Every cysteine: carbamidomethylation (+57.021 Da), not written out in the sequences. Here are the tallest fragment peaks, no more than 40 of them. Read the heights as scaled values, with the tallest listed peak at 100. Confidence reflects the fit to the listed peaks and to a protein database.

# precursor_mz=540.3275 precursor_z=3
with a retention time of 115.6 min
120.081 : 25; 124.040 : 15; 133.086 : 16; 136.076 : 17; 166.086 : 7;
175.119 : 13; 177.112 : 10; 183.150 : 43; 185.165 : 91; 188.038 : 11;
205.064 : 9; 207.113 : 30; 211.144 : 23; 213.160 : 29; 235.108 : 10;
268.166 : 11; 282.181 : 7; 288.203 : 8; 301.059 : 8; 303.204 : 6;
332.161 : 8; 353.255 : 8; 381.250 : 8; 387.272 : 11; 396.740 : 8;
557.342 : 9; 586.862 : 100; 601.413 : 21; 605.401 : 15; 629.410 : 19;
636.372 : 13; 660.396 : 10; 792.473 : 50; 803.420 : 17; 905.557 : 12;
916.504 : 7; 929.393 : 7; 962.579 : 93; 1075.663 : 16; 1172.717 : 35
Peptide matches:
#1 LVSFPIGIYKVLRN | 0.99
Modified residues: none
Monoisotopic mass: 1617.9606 Da
Precursor mass error: +0.0 ppm
Share of listed intensity explained: 76%
Bonds covered: 8 of 13
Protein match: Leucine-rich repeat-containing protein 20 (LRRC20, Q8TCA0)
Taxon: Homo sapiens
Order not fixed by the main ion series: L1-V2, K10-N14
Ions assigned:
| m/z | ion |
|---|---|
| 120.081 | F immonium |
| 136.076 | Y immonium |
| 183.150 | int(PI-CO) |
| 185.165 | a2 |
| 207.113 | int(SF-CO) |
| 211.144 | int(PI) |
| 213.160 | b2 |
| 235.108 | int(SF) |
| 268.166 | int(PIG) |
| 282.181 | b3-H2O |
| 332.161 | int(SFP) |
| 381.250 | int(PIGI) |
| 396.740 | y6^2 |
| 586.862 | y10^2 |
| 629.410 | y5 |
| 660.396 | y11^2 |
| 792.473 | y6 |
| 905.557 | y7 |
| 962.579 | y8 |
| 1075.663 | y9 |
| 1172.717 | y10 |

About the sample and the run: The sample material stems from Homo sapiens. Conditions of this sample: strain: A549; material: cells; treatment: TNF-alpha; extract: diGly ubiquitin remnant enrichment, SCX fractionation; method: SILAC labelling; fraction: 4. The experiment used HCD for fragmentation.